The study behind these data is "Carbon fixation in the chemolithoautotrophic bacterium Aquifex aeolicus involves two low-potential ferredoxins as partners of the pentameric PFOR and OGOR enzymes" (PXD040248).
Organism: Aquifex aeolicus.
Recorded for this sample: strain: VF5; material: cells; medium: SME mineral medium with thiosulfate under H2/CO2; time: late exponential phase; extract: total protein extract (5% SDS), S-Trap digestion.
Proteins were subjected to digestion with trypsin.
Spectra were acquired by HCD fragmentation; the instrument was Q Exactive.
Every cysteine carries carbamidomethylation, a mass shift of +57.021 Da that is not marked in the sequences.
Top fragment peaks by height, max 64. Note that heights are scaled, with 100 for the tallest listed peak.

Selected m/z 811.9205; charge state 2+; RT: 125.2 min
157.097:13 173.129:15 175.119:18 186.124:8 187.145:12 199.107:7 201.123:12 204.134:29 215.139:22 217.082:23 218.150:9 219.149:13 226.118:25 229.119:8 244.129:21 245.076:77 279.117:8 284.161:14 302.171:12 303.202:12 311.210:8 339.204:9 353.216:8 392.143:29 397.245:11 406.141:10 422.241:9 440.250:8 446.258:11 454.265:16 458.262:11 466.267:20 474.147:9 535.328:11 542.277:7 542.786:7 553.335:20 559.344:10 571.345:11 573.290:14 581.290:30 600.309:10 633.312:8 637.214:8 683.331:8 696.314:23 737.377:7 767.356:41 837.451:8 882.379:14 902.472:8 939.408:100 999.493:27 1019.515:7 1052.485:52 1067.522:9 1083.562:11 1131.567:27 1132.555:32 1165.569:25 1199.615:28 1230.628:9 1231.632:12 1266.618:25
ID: GVSLTLIGDAN(+0.98)DYVGK [very high]
PTMs: deamidation on N11; Elemental formula: C71H115N17O26; Monoisotopic mass: 1621.8199 Da; Precursor mass error: +4.0 ppm; Bonds covered: 13 of 15; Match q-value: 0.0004; Species: Aquifex aeolicus; Order not fixed by the main ion series: G1-V2, G15-K16
Peak labels:
ion	m/z
b2	157.097
internal SL-CO	173.129
y2-H2O	186.124
internal LT-CO	187.145
internal SL	201.123
y2	204.134
internal LT	215.139
b3-H2O	226.118
b3	244.129
internal SLT-H2O	284.161
internal SLT	302.171
y3	303.202
b4-H2O	339.204
b5-H2O	440.250
b5	458.262
y4	466.267
b6-H2O	553.335
b6	571.345
y5	581.290
y6	696.314
y7	767.356
y8	882.379
y9	939.408
y10	1052.485
y11	1165.569
y12	1266.618